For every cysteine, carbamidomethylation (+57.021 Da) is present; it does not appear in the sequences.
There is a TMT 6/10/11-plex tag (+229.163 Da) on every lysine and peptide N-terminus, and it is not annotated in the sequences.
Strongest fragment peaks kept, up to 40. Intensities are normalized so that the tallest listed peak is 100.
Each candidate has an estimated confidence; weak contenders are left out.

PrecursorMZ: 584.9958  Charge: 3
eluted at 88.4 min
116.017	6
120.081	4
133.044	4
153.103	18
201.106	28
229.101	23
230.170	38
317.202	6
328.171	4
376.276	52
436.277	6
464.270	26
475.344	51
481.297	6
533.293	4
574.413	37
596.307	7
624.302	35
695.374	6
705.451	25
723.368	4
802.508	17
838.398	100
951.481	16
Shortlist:
1. SFCVDLPMVVK [99%]
Calculated monoisotopic mass: 1751.9720 Da
Backbone bonds with an ion: 10 of 10
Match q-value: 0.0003
From protein: aldehyde dehydrogenase (NAD(+)) (aldh2.1, Q7SXU3)
Position in protein: 133-143
Neutral mass: 1751.966 Da
Explained peaks:
ion	m/z
b5	838.398
y1	376.276
y2	475.344
whole tag	230.170
y3	574.413
b3	624.302
internal PM-CO	201.106
b2	464.270
y4	705.451
internal PM	229.101
y5	802.508
b6	951.481
a3	596.307
b1	317.202
a4	695.374
a2	436.277
b4	723.368
imm. C(cam)	133.044
internal PMV	328.171
imm. F	120.081

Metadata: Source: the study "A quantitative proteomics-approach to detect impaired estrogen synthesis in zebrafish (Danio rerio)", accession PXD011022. The analysed material came from Danio rerio. Experimental condition: material: liver; time: 21 days exposure. Digestion protease: trypsin. The instrument used was Q Exactive.